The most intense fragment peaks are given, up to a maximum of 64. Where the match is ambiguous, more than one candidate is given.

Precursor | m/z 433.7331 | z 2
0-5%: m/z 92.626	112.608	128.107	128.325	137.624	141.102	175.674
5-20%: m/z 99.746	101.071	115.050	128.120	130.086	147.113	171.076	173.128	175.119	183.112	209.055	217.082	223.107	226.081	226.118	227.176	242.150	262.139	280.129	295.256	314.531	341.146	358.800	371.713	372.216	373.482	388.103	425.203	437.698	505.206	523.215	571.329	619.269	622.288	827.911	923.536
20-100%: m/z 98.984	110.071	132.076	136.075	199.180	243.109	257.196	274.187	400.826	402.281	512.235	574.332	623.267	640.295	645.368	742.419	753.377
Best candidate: IIQSYDK - secure
PTMs: none
Molecular formula: C39H63N9O13
Calculated monoisotopic mass: 865.4545 Da
Precursor mass error: -3.3 ppm
Matched intensity: 34%
Cleavages seen: 6 of 6
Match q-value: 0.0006
Observed mass: 865.452 Da
Peak annotations: a2 (199.180); y5-17 (623.267); y4 (512.235); y5 (640.295); y6 (753.377); Imm-Y (136.075); y1 (147.113); y1-17 (130.086); y2 (262.139); y3 (425.203); y5-18 (622.288); b2 (227.176); Imm-Q (101.071)
Probably mixed in: NQVTDPAGDVRK, 3+, precursor 433.89. Ions: b2 (243.109); y3 (402.281); y5 (574.332); y6 (645.368); y7 (742.419)

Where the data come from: The sample derives from Schistosoma mansoni. Sample details: material: esophageal fragment of adult worm; time: adult, 45 days after mouse infection. The peptides result from digestion with trypsin. Data were collected on Q Exactive HF.